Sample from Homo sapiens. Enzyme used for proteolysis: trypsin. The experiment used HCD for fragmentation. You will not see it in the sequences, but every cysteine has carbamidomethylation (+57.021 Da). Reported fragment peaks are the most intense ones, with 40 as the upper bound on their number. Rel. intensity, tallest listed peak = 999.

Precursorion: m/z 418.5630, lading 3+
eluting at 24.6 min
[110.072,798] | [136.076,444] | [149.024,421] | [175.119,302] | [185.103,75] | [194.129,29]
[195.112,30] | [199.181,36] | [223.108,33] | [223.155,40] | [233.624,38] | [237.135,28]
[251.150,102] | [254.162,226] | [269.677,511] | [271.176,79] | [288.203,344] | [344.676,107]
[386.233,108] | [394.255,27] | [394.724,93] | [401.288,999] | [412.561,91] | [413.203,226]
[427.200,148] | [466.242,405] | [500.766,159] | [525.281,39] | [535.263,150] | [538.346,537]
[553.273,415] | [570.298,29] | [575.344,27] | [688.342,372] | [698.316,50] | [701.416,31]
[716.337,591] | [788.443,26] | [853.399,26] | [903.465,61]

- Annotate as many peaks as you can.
  175.119 (y_1 +R), 288.203 (y_2 +L), 401.288 (y_3 +L), 538.346 (y_4 +H), 269.677 (y_4++), 701.416 (y_5 +Y), 788.443 (y_6 +S), 394.724 (y_6++), 903.465 (y_7 +D), 500.766 (y_8++ +P), 254.162 (b_2 +PR), 466.242 (b_4 +PD), 233.624 (b_4++), 553.273 (b_5 +S), 716.337 (b_6 +Y), 853.399 (b_7 +H), 427.200 (b_7++), 271.176 (y_2-NH3), 570.298 (y_9-NH3++), 237.135 (b_2-NH3), 535.263 (b_5-H2O), 525.281 (a_5), 688.342 (a_6), 412.561 (p-H2O+++), 223.155 (int HL-CO), 251.150 (int HL), 110.072 (H immonium), 136.076 (Y immonium)

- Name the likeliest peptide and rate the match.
  PRPDSYHLLR
Conf.: 0.99
Runners-up: none in contention

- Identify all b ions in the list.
  b2, b4, b5, b6 and b7.

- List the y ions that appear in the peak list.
  y1, y2, y3, y4, y5, y6, y7 and y8.

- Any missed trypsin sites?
  None were missed.